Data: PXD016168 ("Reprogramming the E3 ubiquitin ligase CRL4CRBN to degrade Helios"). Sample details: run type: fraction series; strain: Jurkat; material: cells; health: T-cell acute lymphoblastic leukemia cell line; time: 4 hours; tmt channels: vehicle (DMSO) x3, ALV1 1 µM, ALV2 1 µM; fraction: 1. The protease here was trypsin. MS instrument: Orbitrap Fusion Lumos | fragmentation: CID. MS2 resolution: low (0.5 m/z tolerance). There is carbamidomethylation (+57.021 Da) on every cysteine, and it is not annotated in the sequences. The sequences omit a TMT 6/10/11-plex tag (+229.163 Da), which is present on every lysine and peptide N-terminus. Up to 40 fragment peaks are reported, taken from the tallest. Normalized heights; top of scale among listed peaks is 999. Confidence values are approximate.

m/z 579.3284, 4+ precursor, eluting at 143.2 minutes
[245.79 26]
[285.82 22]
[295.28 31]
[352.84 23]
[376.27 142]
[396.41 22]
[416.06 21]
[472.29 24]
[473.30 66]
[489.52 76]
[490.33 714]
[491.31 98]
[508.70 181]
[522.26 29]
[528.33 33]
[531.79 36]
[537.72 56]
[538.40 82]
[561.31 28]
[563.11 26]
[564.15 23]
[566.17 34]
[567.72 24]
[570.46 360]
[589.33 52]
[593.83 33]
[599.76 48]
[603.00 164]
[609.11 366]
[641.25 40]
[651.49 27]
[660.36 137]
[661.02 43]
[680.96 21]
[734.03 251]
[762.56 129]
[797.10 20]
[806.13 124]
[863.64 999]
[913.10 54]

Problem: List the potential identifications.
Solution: KVEFLEDFGSDVNK, probability 99%

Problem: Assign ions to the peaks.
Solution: 863.64 [b11(2+)], 490.33 [y2], 734.03 [b8(2+)], 603.00 [b6(2+)], 376.27 [y1], 660.36 [b7(2+)], 762.56 [b9(2+)], 806.13 [b10(2+) or y12-H2O(2+)], 491.31 [y2 13C], 538.40 [b5(2+)], 913.10 [b12(2+)], 589.33 [y3], 295.28 [y3(2+)], 245.79 [y2(2+)], 472.29 [y2-H2O], 352.84 [y4(2+)], 396.41 [y5(2+)]

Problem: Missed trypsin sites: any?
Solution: Count: 1. Location: after K1.

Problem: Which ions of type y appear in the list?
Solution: y1, y2, y3, y4 and y5.

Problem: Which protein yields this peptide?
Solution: Pre-mRNA-processing factor 39 (PRPF39, Q86UA1), residues 573 to 586.